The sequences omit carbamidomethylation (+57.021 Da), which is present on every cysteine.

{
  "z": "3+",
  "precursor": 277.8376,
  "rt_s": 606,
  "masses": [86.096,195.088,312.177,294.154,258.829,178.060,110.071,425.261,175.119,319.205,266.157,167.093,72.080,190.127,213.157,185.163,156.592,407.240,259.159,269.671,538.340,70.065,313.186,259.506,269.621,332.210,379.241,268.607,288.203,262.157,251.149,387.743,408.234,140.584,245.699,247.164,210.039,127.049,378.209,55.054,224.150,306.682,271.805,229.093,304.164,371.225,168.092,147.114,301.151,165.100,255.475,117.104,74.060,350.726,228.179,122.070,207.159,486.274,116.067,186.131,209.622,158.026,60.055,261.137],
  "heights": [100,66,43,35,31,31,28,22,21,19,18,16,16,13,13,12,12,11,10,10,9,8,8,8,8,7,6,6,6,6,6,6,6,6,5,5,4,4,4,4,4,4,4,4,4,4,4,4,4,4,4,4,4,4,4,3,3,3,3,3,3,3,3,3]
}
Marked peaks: y1 +R (175.119); y2 +H (312.177); y2^2 (156.592); y3 +L (425.261); y4 +L (538.340); y4^2 (269.671); y5^2 +V (319.205); y6^2 +H (387.743); y6^3 (258.829); b2 +GH (195.088); b3 +V (294.154); b4 +L (407.240); y3-17 (408.234); a2 (167.093); a3 (266.157); a4 (379.241); internal VL-28 (185.163); internal VL (213.157); internal LH (251.149); imm V (72.080); imm L/I (86.096); imm H (110.071)
Peptide: GHVLLHR
Probability: 0.99
Close rivals: -
Mass error: +4.2 ppm | Matched intensity: 68% | Source protein: N(G),N(G)-dimethylarginine dimethylaminohydrolase 1 (DDAH1, O94760) | Residues: 231-237 | Observed mass: 830.491 Da | Order taken from the database: none

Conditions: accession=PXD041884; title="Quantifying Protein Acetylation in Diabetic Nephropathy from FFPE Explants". Sample species: Homo sapiens. Sample conditions: material: kidney explant tissue (formalin-fixed paraffin-embedded); clinical group: non-diabetic control. Digestion of the proteins employed trypsin. Tandem mass spectra were obtained on 6550 iFunnel Q-TOF LC/MS by means of CID fragmentation.